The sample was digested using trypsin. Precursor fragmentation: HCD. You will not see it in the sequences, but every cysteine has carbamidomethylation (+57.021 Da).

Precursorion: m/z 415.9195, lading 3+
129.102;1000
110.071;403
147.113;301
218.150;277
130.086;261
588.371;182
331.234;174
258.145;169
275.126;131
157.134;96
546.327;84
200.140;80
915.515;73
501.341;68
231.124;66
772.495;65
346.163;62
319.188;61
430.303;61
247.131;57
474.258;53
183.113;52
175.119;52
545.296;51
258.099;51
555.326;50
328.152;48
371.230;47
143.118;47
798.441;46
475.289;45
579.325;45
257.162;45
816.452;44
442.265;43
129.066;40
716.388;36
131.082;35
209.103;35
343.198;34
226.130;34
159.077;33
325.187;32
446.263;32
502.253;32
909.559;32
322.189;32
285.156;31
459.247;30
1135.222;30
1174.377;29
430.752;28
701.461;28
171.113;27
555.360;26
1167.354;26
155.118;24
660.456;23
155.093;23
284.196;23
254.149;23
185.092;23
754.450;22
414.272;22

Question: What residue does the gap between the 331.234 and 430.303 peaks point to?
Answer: The gap amounts to 99.069; the matching residue is valine (V) at residue mass 99.068.

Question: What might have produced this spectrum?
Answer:
1. AKHHAISAVLAK, probability 99%

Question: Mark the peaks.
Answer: 110.071 [immonium H]; 129.102 [y1-H2O+]; 130.086 [y1-NH3+]; 131.082 [int. SA-CO]; 143.118 [int. AV-CO]; 147.113 [y1+]; 159.077 [int. SA]; 171.113 [int. AV]; 183.113 [b2-NH3+]; 200.140 [b2+]; 209.103 [int. HA]; 218.150 [y2+]; 247.131 [int. HH-CO]; 258.145 [int. SAV]; 275.126 [int. HH]; 284.196 [int. AVL]; 319.188 [b3-H2O+]; 322.189 [int. HAI]; 331.234 [y3+]; 343.198 [int. AISA]; 346.163 [int. HHA]; 371.230 [int. ISAV]; 430.303 [y4+]; 446.263 [a4+]; 459.247 [int. HHAI]; 474.258 [b4+]; 501.341 [y5+]; 545.296 [b5+]; 588.371 [y6+]; 701.461 [y7+]; 772.495 [y8+]; 798.441 [b8-H2O+]; 816.452 [b8+]; 909.559 [y9+]; 915.515 [b9+]

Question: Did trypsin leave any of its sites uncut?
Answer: missed=1; after K2.

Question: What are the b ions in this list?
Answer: b2, b4, b5, b8 and b9.

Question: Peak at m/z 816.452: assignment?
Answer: The peak at m/z 816.452 belongs to b8+, i.e. the first 8 residues (AKHHAISA), charge 1+.

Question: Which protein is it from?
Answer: Calmegin (CLGN, O14967), residues 117 to 128.